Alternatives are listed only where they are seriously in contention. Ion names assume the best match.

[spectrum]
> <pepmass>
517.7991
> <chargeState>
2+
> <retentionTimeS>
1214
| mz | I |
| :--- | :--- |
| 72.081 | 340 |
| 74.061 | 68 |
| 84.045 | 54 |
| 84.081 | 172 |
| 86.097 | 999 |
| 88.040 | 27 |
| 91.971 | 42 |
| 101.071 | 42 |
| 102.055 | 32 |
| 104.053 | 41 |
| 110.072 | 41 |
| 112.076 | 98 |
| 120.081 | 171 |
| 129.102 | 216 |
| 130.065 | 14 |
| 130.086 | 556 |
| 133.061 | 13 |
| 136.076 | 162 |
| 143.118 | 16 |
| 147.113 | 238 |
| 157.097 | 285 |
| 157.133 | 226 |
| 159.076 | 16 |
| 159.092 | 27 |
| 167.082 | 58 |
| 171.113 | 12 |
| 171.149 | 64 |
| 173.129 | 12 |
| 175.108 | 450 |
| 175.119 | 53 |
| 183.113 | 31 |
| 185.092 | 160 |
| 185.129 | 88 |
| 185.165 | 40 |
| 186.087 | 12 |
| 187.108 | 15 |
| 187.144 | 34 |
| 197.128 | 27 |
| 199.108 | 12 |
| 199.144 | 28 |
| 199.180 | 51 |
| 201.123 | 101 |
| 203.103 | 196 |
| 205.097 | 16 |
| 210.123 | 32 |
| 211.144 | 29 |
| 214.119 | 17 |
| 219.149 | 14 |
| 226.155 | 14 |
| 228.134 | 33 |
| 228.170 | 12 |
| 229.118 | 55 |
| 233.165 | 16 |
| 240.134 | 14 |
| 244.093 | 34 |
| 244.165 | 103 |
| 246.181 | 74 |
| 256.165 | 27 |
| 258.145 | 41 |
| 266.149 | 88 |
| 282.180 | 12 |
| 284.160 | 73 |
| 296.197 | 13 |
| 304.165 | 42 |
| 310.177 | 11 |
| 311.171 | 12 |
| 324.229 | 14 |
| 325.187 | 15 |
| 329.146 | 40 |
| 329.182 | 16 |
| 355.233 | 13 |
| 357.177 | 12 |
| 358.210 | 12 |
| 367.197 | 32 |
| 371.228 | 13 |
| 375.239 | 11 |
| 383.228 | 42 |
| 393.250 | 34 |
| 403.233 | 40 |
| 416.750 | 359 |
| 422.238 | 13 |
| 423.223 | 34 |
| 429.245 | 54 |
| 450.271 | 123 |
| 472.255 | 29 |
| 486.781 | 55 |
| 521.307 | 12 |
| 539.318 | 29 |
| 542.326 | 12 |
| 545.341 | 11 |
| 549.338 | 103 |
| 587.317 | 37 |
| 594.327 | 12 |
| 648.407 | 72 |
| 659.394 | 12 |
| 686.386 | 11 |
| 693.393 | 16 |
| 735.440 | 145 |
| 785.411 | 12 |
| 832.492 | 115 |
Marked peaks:
72.081 imm. V
74.061 a1
84.081 imm. K-NH3
120.081 imm. F
129.102 y1-H2O
130.086 y1-NH3
147.113 y1
157.097 int VG
171.113 int TP-CO
171.149 int VV-CO
175.108 a2
185.092 b2-H2O
187.108 int SV
199.108 int TP
199.144 int VV
203.103 b2
205.097 int GF
228.170 y2-H2O
246.181 y2
256.165 int VVG
266.149 int PSV-H2O
284.160 int PSV
304.165 int VGF
375.239 y3-H2O
383.228 int PSVV
393.250 y3
403.233 int VVGF
416.750 y8++
450.271 y4
549.338 y5
587.317 int PSVVGF
648.407 y6
735.440 y7
832.492 y8
Proposed peptide: TTPSVVGFVK (confidence 0.99)
PTMs: none
Formula: C48H79N11O14
Matched intensity: 57%
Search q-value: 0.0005

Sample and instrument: Digestion: trypsin. Recorded with HCD fragmentation (instrument: Q Exactive).